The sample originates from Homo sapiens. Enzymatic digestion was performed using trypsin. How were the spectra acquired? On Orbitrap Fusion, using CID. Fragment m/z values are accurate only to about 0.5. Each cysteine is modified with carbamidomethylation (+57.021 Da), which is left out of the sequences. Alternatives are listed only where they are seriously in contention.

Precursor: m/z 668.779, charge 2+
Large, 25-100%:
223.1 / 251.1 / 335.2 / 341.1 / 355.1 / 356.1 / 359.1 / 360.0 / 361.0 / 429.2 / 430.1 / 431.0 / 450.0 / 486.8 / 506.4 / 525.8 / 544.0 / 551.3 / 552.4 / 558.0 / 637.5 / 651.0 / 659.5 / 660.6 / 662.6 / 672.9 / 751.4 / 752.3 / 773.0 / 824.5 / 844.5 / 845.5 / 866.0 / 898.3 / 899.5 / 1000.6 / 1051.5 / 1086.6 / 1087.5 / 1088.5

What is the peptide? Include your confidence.
SYSTM(+15.99)SITDCR, 0.99

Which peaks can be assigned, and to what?
y2 +CR 335.2
y4 +TD 551.3
y6 +SI 751.4
y7 +M(+15.99) 898.3
y9 +ST 1086.6
y9^2 544.0
b2 +SY 251.1
b6 672.9
a2 223.1
y7^2 or y3 450.0
parent-H2O^2 659.5
y4 13C 552.4
y7 13C 899.5